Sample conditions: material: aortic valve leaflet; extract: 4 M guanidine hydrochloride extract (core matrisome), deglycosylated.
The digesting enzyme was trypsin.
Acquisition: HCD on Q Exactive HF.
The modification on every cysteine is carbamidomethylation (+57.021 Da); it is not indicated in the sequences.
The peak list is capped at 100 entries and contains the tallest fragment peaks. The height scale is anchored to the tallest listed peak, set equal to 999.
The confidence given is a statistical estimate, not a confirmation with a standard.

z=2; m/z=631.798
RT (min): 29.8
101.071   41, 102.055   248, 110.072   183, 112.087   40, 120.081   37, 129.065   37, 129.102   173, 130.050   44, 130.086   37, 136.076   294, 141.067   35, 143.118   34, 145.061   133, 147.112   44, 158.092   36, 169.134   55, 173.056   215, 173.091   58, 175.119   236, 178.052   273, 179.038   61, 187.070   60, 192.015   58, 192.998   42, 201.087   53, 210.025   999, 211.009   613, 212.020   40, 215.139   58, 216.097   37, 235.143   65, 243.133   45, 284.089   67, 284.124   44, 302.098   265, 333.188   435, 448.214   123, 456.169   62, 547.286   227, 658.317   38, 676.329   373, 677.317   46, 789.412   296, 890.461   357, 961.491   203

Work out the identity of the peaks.
immonium E = 102.06; immonium R-NH3 = 112.09; a2 = 145.06; y1-NH3 = 158.09; b2 = 173.06; internal AT = 173.09; y1 = 175.12; internal GE = 187.07; internal EA = 201.09; internal TL = 215.14; internal LE = 243.13; b3-H2O = 284.09; b3 = 302.10; y3 = 333.19; y4 = 448.21; b5-H2O = 456.17; y5 = 547.29; y6-H2O = 658.32; y6 = 676.33; y7 = 789.41; y8 = 890.46; y9 = 961.49

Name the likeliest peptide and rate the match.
{"DGEATLEVDGTR": "almost certain, 99%"}

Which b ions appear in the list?
b2 and b3.

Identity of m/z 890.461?
m/z 890.461 = y8; the last 8 residues (TLEVDGTR), charge 1+.